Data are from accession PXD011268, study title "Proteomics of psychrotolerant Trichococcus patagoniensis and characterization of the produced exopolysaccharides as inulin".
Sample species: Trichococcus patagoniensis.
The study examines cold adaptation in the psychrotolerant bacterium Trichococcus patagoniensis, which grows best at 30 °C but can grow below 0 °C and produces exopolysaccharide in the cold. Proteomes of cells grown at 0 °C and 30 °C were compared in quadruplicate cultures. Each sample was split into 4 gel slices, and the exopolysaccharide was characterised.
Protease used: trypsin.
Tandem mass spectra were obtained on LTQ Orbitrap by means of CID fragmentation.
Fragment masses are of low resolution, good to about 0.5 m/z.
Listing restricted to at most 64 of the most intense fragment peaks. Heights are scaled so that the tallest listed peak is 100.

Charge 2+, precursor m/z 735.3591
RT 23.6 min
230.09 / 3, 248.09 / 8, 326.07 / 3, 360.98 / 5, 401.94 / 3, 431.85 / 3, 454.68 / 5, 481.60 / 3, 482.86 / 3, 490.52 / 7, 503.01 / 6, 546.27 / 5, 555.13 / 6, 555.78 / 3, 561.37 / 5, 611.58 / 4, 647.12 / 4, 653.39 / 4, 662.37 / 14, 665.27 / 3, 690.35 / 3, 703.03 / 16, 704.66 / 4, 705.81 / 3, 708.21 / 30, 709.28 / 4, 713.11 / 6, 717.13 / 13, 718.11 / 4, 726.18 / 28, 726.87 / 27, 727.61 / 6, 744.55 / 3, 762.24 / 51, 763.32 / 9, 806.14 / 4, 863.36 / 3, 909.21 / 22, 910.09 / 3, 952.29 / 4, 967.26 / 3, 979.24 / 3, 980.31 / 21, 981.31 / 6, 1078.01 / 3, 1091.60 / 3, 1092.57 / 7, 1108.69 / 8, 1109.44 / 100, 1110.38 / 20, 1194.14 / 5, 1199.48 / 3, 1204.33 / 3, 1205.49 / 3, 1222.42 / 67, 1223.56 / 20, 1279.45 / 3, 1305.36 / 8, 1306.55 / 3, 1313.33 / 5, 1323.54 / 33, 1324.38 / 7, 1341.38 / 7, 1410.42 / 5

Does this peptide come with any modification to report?
None.

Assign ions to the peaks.
y2 +TK at 248.09 | y5 +AEI at 561.37 | y6 +F at 708.21 | y11 at 1199.48 | b6 at 647.12 | b7 +D at 762.24 | b8 +F at 909.21 | b9 +A at 980.31 | b10 +E at 1109.44 | b11 +I at 1222.42 | b12 +T at 1323.54 | b12++ at 662.37 | y2-H2O at 230.09 | y6-H2O at 690.35 | precursor-H2O++ at 726.18 | y6 M+1 at 709.28 | b7 M+1 at 763.32 | b8 M+1 at 910.09 | b9 M+1 at 981.31 | b10 M+1 at 1110.38 | b11 M+1 at 1223.56 | b12 M+1 at 1324.38

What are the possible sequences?
RNMTGSDFAEITK 99%

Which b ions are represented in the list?
b6, b7, b8, b9, b10, b11 and b12.

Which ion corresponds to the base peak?
At m/z 1109.44: b10, corresponding to the first 10 residues (RNMTGSDFAE), charge 1+.

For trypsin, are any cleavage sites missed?
The chain stayed uncut after R1, which makes 1.

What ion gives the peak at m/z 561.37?
m/z 561.37 is due to y5, that is, the last 5 residues (AEITK), charge 1+.